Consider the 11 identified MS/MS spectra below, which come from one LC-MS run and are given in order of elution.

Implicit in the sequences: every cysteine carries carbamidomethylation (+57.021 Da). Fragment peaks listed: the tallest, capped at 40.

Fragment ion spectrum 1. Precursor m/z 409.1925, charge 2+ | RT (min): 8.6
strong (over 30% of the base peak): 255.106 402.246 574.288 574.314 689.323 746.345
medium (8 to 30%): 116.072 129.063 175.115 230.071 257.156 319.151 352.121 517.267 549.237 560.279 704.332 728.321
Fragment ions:
  402.246 y4
  517.267 y5
  574.288 y6
  689.323 y7
  728.321 y8-H2O
  746.345 y8
Potential peptides: {"AGDGDGAVR": 0.99}
PTMs: none | Mass error: -2.6 ppm | Bonds covered: 5 of 8 | Measured neutral mass: 816.370 Da

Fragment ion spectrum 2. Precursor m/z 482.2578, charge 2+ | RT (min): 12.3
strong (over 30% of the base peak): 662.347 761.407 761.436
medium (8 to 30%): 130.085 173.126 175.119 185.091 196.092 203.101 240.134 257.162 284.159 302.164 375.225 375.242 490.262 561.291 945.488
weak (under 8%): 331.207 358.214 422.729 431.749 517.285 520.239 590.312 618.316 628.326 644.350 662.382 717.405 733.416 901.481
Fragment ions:
  175.119 y1
  185.091 b2-H2O
  203.101 b2
  257.162 y2-NH3
  284.159 b3-H2O
  358.214 y3-NH3
  375.242 y3
  422.729 y8-H2O^2
  490.262 y4
  561.291 y5
  662.347 y6
  761.407 y7
Potential peptides: {"TTVTADTVR": 0.99}
PTMs: none | Mass error: -2.3 ppm | Bonds covered: 6 of 8 | Measured neutral mass: 962.501 Da

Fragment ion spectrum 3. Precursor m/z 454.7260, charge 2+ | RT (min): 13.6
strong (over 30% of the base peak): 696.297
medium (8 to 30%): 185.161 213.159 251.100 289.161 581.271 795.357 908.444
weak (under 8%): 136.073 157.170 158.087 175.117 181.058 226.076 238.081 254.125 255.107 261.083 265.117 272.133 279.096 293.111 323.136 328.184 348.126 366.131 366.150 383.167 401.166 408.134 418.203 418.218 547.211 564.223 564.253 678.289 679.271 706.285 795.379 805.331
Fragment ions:
  136.073 imm(Y)
  175.117 y1
  185.161 a2
  213.159 b2
  251.100 int. DY-CO
  265.117 int. YE-CO
  272.133 y2-NH3
  279.096 int. DY
  289.161 y2
  293.111 int. YE
  328.184 b3
  418.203 y3
  581.271 y4
  678.289 y5-H2O
  679.271 y5-NH3
  696.297 y5
  795.357 y6
  908.444 p
Potential peptides: {"LVDYENR": 0.99}
PTMs: none | Mass error: -2.7 ppm | Bonds covered: 6 of 6 | Measured neutral mass: 907.437 Da

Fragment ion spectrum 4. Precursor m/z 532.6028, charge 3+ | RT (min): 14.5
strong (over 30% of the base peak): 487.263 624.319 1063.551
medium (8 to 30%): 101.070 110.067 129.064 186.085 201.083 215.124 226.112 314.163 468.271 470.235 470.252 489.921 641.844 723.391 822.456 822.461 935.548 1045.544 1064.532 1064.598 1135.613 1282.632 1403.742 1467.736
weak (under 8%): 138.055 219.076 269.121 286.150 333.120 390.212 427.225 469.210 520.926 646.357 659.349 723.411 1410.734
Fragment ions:
  101.070 a2
  129.064 b2
  186.085 b3
  333.120 int. GGAM(+15.99)
  390.212 y3
  468.271 y8^2
  470.235 y4-NH3
  487.263 y4
  624.319 y5
  641.844 y11^2
  723.391 y6
  822.456 y7
  935.548 y8
  1045.544 b12-CH4SO
  1064.598 y9
  1135.613 y10
  1282.632 y11
  1403.742 y14-CH4SO
  1410.734 y13
  1467.736 y14
Potential peptides: {"GAGGAM(+15.99)AELVVHPQSR": 0.99}
PTMs: oxidation on M6 | Mass error: -1.3 ppm | Bonds covered: 11 of 15 | Measured neutral mass: 1594.787 Da

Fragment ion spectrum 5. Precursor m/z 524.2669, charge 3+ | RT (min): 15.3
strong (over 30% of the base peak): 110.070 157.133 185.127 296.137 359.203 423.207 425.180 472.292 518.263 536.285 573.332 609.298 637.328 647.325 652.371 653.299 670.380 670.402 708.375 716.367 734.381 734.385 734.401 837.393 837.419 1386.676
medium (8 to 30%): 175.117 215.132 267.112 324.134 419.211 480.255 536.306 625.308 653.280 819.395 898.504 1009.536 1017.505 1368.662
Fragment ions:
  110.070 imm(H)
  157.133 a2
  175.117 y1
  185.127 b2
  296.137 int. TGH
  359.203 y3-CH4SO
  419.211 b8^2
  423.207 y3
  425.180 int. TGHE
  480.255 b5
  518.263 b10^2
  536.285 y4
  573.332 y5-CH4SO
  609.298 b6
  637.328 y5
  708.375 b7
  716.367 y6-H2O
  734.385 y6
  819.395 b8-H2O
  837.419 b8
  1017.505 b10-H2O
  1368.662 y12-H2O
  1386.676 y12
Potential peptides: {"ALTGHEVEPTLTM(+15.99)R": 0.99}
PTMs: oxidation on M13 | Mass error: -2.0 ppm | Bonds covered: 9 of 13 | Measured neutral mass: 1569.779 Da

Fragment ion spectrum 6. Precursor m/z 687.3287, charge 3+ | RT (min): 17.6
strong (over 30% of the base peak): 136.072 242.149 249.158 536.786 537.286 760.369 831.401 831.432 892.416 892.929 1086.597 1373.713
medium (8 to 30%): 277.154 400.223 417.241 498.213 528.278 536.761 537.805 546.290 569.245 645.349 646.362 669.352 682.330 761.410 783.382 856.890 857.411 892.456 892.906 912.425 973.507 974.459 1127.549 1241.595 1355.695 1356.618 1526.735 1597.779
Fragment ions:
  242.149 int. AGL
  249.158 a2
  277.154 b2
  498.213 y3
  569.245 y4
  682.330 y5
  783.382 y6
  856.890 y15^2
  892.416 y16^2
  912.425 y7
  1127.549 y9
  1241.595 y10
  1356.618 y11
  1526.735 y13
  1597.779 y14
Potential peptides: {"LYADAGLDNSKETIAYCR": 0.99}
PTMs: only the fixed ones | Mass error: -1.8 ppm | Bonds covered: 12 of 17 | Measured neutral mass: 2058.964 Da

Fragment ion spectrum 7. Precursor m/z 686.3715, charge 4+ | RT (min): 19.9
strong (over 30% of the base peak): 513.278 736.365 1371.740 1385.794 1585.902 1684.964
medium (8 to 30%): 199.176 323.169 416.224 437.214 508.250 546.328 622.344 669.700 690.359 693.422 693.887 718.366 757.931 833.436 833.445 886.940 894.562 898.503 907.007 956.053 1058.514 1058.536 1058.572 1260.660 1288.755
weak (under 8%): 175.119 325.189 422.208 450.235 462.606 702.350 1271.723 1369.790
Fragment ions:
  175.119 y1
  323.169 int. PPQ
  325.189 int. PQV
  437.214 b4
  462.606 y12^3
  508.250 b5
  669.700 y18^3
  718.366 b7-H2O
  736.365 b7
  757.931 y13^2
  898.503 y16-NH3^2
  907.007 y16^2
  1058.536 b10
  1271.723 y11-NH3
  1288.755 y11
  1371.740 p^2
  1385.794 y12
  1585.902 y14
  1684.964 y15
Potential peptides: {"GLEHALDPPQVAEPHTRPPIGELLR": 0.90}
PTMs: none | Mass error: -1.6 ppm | Bonds covered: 10 of 24 | Measured neutral mass: 2741.457 Da

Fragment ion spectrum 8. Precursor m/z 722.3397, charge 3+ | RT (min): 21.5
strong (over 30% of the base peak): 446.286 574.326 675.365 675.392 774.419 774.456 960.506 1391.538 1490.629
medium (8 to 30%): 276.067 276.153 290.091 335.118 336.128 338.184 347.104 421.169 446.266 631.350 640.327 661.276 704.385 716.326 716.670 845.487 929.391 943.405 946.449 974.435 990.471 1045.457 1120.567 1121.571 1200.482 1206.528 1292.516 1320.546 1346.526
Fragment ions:
  446.266 y4
  574.326 y5
  675.365 y6
  716.326 p-H2O^3
  716.670 p-NH3^3
  774.456 y7
  845.487 y8
  929.391 b8-NH3
  960.506 y9
  990.471 y17^2
  1045.457 b9
  1320.546 b11
  1391.538 b12
  1490.629 b13
Potential peptides: {"GQTPHFDYVCDAVTQGLTR": 0.90}
PTMs: only the fixed ones | Mass error: -1.6 ppm | Bonds covered: 8 of 18 | Measured neutral mass: 2163.997 Da

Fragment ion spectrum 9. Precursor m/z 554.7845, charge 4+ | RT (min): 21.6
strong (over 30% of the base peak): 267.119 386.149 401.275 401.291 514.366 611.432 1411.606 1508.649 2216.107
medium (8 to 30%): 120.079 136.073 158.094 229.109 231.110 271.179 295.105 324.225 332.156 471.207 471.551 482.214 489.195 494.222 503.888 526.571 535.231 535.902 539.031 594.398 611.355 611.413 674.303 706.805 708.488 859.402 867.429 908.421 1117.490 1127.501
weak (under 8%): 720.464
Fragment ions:
  120.079 imm(F)
  136.073 imm(Y)
  158.094 y1-NH3
  267.119 a2
  271.179 y2-NH3
  295.105 b2
  401.291 y3
  471.207 b11^3
  489.195 b4-CH4SO
  514.366 y4
  535.902 b13^3
  594.398 y5-NH3
  611.432 y5
  708.488 y6
  908.421 b15^2
  1411.606 b11
  1508.649 b12
Potential peptides: {"M(+15.99)FEEFKEPHYGPPPLLLR": 0.90}
PTMs: oxidation on M1 | Mass error: -2.1 ppm | Bonds covered: 6 of 17 | Measured neutral mass: 2215.109 Da

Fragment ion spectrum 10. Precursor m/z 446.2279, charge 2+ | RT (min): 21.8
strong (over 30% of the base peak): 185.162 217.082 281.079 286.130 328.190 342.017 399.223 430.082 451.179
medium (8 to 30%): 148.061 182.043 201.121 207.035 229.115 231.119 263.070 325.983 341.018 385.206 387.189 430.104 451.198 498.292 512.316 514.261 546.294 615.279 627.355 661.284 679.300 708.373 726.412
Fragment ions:
  185.162 a2
  217.082 y2-CH4SO
  263.070 y2-H2O
  281.079 y2
  328.190 b3
  387.189 y4-CH4SO
  399.223 int. LDIG
  451.179 y4
  498.292 b5
  661.284 y6-H2O
  679.300 y6
  726.412 b7
Potential peptides: {"VLDIGLDM(+15.99)": 0.99}
PTMs: oxidation on M8 | Mass error: -0.8 ppm | Bonds covered: 6 of 7 | Measured neutral mass: 890.441 Da

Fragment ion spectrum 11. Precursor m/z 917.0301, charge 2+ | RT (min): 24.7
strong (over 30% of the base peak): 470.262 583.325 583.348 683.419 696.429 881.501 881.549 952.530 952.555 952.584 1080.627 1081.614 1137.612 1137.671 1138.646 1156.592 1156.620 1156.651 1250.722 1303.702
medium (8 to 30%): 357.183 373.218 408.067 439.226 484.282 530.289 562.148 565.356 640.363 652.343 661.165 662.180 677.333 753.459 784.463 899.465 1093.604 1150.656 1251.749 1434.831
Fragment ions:
  470.262 b5
  583.348 b6
  683.419 y6
  696.429 b7
  753.459 b8
  784.463 y7
  881.501 b9
  952.555 y9
  1080.627 y10
  1150.656 b12
  1250.722 y12
  1434.831 y14
Potential peptides: {"DLVAALIGQPATPQALVR": 0.90}
PTMs: none | Mass error: -3.5 ppm | Bonds covered: 8 of 17 | Measured neutral mass: 1832.046 Da

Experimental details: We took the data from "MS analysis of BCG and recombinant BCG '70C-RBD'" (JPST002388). Experimental condition: organism: Mycobacterium bovis BCG; medium: Sauton medium; extract: SDS-PAGE gel band, in-gel trypsin digest. The sample was digested using trypsin. Which instrument? TripleTOF 5600.